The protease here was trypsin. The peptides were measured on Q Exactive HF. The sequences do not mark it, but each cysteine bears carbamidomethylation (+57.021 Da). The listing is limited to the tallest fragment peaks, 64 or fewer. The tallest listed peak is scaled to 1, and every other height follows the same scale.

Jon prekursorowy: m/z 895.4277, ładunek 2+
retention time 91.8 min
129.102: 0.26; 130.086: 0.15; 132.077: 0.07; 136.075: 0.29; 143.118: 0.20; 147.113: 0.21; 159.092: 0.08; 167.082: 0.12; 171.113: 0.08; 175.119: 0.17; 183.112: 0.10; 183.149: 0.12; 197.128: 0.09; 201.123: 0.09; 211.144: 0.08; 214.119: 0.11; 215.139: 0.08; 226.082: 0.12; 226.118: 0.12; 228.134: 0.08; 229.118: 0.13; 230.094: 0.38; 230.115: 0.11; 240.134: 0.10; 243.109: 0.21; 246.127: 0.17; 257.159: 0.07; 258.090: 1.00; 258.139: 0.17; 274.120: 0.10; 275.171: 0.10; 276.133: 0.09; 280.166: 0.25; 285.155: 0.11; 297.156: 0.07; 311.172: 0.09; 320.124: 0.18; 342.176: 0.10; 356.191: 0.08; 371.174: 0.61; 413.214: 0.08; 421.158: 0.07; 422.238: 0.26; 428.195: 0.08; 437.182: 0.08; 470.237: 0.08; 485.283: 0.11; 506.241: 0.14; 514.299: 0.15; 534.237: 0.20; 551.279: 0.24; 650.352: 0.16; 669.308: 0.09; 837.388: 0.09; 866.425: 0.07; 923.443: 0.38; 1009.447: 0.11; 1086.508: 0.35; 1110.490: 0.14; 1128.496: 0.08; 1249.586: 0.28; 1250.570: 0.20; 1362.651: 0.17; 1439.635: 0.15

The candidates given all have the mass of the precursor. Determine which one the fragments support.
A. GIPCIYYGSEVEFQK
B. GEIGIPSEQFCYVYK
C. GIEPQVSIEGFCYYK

A, i.e. GIPCIYYGSEVEFQK.

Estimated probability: 99%
Explained peaks:
371.174	int. IPC
923.443	y8
1086.508	y9
136.075	immonium Y
1249.586	y10
129.102	y1-H2O
422.238	y3
551.279	y4
147.113	y1
143.118	a2
534.237	int. PCIY
1362.651	y11
650.352	y5
130.086	y1-NH3
275.171	y2
171.113	b2
437.182	int. CIY
428.195	b4
257.159	y2-H2O
866.425	y7